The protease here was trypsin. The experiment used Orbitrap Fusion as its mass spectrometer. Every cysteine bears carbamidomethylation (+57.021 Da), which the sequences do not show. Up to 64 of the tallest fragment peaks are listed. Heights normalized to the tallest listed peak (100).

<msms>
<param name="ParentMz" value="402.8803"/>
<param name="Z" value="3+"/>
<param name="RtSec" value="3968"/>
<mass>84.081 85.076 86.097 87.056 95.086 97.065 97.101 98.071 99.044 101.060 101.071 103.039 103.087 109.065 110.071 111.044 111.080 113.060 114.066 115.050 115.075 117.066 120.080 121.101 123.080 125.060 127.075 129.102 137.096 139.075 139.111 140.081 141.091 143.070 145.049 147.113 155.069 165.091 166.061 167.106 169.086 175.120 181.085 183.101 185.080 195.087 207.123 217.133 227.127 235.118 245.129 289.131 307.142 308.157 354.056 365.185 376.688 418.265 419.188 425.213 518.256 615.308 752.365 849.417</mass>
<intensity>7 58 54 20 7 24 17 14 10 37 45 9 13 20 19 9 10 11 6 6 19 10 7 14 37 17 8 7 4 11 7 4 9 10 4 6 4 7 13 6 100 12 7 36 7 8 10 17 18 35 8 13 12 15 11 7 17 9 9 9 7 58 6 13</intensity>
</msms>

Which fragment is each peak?
175.120 -> y1 +R, 419.188 -> y3 +ED, 518.256 -> y4 +V, 615.308 -> y5 +P, 308.157 -> y5^2+, 752.365 -> y6 +H, 376.688 -> y6^2+, 849.417 -> y7 +P, 425.213 -> y7^2+, 365.185 -> y9^3+ +PF, 86.097 -> imm. L/I, 110.071 -> imm. H, 120.080 -> imm. F

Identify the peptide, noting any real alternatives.
LPFPHPVEDR
Estimated probability: 99%